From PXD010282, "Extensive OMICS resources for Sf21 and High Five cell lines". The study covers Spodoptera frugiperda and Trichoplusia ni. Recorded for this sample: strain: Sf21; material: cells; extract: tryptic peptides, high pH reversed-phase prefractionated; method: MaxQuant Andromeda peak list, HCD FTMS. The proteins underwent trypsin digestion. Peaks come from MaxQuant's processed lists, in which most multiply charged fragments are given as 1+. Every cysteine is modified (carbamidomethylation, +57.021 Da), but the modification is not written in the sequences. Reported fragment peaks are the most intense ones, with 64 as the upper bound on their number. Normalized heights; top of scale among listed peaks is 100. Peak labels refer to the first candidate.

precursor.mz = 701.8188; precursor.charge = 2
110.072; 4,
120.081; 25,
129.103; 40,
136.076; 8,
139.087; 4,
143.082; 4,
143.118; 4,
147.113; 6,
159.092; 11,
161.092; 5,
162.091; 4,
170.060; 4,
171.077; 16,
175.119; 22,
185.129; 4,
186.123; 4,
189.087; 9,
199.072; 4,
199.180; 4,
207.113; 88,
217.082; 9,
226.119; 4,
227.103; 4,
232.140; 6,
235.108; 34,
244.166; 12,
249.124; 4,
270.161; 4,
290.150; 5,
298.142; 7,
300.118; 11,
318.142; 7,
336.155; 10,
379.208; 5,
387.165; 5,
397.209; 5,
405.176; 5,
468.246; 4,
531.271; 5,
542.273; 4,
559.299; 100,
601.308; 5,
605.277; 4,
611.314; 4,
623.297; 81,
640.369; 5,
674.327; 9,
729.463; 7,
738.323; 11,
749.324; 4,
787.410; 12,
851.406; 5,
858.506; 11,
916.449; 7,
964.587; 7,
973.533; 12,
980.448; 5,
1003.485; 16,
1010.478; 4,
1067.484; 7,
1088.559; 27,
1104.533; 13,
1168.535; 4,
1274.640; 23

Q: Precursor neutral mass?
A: 1401.623 Da. Working: subtract the proton mass 1.00728 from the m/z, then multiply by 2.

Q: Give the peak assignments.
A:
  175.119 y1 +R
  232.140 y2 +G
  379.208 y3 +F
  623.297 y5 +PM[Oxidation]
  738.323 y6 +D
  851.406 y7 +L
  980.448 y8 +E
  1067.484 y9 +S
  1168.535 y10 +T
  235.108 b2 +SF
  336.155 b3 +T
  559.299 y5-CH4SO
  674.327 y6-CH4SO
  787.410 y7-CH4SO
  916.449 y8-CH4SO
  1003.485 y9-CH4SO
  1104.533 y10-CH4SO
  318.142 b3-H2O
  405.176 b4-H2O
  207.113 a2
  120.081 F immonium

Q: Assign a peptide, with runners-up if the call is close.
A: SFTSELDPM[Oxidation]FGR
Est. probability: 99%

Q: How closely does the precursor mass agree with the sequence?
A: Taking 701.8190 as the calculated m/z, the error equals -0.3 ppm.

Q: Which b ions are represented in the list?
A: b2 and b3.

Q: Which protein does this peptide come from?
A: unspecific monooxygenase (LOC118264054, A0A9R0E9G1, Spodoptera frugiperda), residues 104 to 115 (shared; other genes: 3).

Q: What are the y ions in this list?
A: y1, y2, y3, y5, y6, y7, y8, y9 and y10.